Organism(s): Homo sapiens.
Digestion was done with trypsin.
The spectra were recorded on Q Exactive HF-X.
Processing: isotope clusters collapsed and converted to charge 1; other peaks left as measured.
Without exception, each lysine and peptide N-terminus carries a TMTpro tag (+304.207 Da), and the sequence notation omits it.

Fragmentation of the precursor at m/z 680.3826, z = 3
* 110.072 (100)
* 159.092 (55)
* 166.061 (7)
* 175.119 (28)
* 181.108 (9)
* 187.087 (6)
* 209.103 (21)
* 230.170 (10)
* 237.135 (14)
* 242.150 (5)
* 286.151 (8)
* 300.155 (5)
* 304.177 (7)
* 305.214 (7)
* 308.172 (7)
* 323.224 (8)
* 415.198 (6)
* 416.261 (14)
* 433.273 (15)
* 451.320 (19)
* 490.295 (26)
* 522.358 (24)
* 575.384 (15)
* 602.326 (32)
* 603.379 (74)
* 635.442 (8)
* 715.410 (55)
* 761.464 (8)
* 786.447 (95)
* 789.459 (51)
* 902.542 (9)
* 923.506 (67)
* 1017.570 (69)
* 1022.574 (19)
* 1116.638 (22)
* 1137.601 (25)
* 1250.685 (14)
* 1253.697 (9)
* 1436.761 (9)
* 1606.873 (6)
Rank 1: QGLWLDVHALGELQR, secure, 99%
Modified residues: only the fixed ones; Formula: C86[13C]7H148N24[15N]2O25; Monoisotopic mass: 2038.1284 Da; Mass error: -1.2 ppm; Intensity explained: 91%; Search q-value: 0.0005; From protein: Alanine--tRNA ligase, mitochondrial (AARS2, Q5JTZ9); Species: Homo sapiens
Assigned peaks:
110.072  Imm-H
159.092  Imm-W
175.119  y1
181.108  int(HA-28)
209.103  int(HA)
237.135  int(VH)
242.150  int(LQ)
286.151  y2-17
300.155  int(LGE)
305.214  tag ion
308.172  int(VHA)
415.198  int(WLD)
416.261  y3
433.273  b1
490.295  b2
575.384  a3
602.326  y5
603.379  b3
715.410  y6
761.464  a4
786.447  y7
789.459  b4
902.542  b5
923.506  y8
1017.570  b6
1022.574  y9
1116.638  b7
1137.601  y10
1250.685  y11
1253.697  b8
1436.761  y12
1606.873  y14